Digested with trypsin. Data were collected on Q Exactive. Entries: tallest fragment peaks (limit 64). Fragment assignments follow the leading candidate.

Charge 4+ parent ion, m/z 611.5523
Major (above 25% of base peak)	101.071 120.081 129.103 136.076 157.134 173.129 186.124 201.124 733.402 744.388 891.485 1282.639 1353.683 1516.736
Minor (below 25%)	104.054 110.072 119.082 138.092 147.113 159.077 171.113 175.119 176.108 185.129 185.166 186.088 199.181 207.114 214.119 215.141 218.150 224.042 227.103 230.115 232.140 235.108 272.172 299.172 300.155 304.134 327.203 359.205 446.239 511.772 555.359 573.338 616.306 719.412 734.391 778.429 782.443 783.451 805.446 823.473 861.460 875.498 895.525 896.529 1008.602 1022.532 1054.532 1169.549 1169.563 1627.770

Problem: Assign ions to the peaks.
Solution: {"y1": 175.119, "y2": 272.172, "y3": 359.205, "y5": 616.306, "y7^2": 446.239, "y8": 1054.532, "y9": 1169.563, "y10": 1282.639, "y11": 1353.683, "y12": 1516.736, "b2": 171.113, "b3": 299.172, "y13-NH3": 1627.770, "ALD internal": 300.155, "Imm-Q": 101.071, "Imm-F": 120.081, "Imm-Y": 136.076}

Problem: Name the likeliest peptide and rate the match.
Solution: LGQVNGETQYALDYFKQESPR, 99%

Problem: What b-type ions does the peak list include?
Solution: b2 and b3.

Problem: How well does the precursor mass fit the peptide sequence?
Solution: m/z (calc) = 611.5527; error = -0.6 ppm.

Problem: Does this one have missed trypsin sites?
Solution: 1, C-terminal to K16.

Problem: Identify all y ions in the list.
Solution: y1, y2, y3, y5, y7, y8, y9, y10, y11 and y12.